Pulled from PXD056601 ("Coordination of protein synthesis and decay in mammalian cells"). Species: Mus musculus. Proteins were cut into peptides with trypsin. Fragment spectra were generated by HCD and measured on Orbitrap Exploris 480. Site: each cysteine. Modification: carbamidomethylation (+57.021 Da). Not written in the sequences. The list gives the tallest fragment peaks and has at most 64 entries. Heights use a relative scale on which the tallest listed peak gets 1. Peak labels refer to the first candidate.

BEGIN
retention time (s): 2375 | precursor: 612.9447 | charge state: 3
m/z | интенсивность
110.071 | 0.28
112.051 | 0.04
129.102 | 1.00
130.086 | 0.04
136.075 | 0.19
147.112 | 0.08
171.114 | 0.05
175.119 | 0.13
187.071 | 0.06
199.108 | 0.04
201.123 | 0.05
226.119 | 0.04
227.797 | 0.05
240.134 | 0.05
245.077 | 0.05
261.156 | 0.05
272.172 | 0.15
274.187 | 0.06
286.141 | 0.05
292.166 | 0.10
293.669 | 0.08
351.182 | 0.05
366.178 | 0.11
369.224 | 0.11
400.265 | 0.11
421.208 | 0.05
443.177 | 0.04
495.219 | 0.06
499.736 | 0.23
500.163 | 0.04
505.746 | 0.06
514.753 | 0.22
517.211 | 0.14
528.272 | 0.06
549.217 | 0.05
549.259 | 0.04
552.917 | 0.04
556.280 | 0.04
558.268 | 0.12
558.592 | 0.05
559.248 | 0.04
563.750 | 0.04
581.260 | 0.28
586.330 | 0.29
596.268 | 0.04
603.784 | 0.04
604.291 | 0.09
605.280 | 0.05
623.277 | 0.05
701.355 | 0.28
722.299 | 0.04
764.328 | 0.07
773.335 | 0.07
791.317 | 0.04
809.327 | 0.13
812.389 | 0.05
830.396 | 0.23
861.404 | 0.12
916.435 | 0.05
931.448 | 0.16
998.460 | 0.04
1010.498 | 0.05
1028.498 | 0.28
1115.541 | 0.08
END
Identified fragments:
m/z 175.119: y1
m/z 272.172: y2
m/z 400.265: y3
m/z 586.330: y5
m/z 293.669: y5++
m/z 701.355: y6
m/z 351.182: y6++
m/z 830.396: y7
m/z 931.448: y8
m/z 1028.498: y9
m/z 514.753: y9++
m/z 1115.541: y10
m/z 558.268: y10++
m/z 773.335: y14++
m/z 558.592: y15+++
m/z 292.166: b2
m/z 421.208: b3
m/z 722.299: b6
m/z 809.327: b7
m/z 812.389: y7-H2O
m/z 1010.498: y9-H2O
m/z 505.746: y9-H2O++
m/z 549.259: y10-H2O++
m/z 764.328: y14-H2O++
m/z 791.317: b7-H2O
m/z 495.219: b9-H2O++
m/z 171.114: int(PT-CO)
m/z 187.071: int(DA)
m/z 199.108: int(PT)
m/z 245.077: int(ED)
m/z 286.141: int(SPT)
m/z 443.177: int(PTED)
m/z 136.075: immonium Y
Top hit: YKEDADSPTEDGEKPR - confident
Mass error: -2.8 ppm
Species: Mus musculus
Neutral mass: 1835.812 Da